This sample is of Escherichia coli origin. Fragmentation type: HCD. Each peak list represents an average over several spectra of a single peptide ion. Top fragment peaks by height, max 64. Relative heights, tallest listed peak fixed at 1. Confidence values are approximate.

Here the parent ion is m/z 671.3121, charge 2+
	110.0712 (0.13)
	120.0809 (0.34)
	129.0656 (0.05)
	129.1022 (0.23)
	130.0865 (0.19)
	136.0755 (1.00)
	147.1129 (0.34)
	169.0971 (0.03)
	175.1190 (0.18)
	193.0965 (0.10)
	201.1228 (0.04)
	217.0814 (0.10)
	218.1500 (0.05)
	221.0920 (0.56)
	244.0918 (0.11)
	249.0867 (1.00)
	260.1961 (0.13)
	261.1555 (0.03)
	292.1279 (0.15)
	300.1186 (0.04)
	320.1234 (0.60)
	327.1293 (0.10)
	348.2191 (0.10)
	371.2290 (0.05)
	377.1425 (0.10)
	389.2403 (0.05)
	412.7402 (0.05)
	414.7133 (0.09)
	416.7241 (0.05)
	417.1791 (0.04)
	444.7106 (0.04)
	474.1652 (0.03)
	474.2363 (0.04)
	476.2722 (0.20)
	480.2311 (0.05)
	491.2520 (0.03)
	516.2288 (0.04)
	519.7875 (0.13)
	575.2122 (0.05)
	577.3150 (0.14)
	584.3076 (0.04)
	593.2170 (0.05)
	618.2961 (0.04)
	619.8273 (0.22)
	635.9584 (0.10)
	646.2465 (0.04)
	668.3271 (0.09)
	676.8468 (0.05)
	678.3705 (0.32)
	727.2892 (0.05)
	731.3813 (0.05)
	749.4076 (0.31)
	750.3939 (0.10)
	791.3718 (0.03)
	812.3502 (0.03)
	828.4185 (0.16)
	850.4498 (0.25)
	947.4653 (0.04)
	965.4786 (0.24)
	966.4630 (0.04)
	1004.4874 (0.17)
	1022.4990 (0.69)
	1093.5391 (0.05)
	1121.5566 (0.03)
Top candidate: (fo)-GYAGDTATTSEIK 99%
Modified residues: formylation on the N-terminus
Calculated mass: 1340.6096 Da
Intensity explained: 74%
Cleavages seen: 11 of 12
Fragment ions:
ion	m/z
y1	147.1129
y2	260.1961
y3	389.2403
y4	476.2722
y5	577.3150
y6	678.3705
y7	749.4076
y8	850.4498
y9	965.4786
y10	1022.4990
y11	1093.5391
b2	249.0867
b3	320.1234
b4	377.1425
b6	593.2170
y1-H2O	129.1022
y1-NH3	130.0865
y3-H2O	371.2290
y7-H2O	731.3813
y8-H2O++	416.7241
y9-H2O	947.4653
y9-H2O++	474.2363
y10-H2O	1004.4874
b5-H2O	474.1652
b6-H2O	575.2122
b7-H2O	646.2465
a2	221.0920
a3	292.1279
int. AG	129.0656
int. DT	217.0814
int. AGD	244.0918
imm. Y	136.0755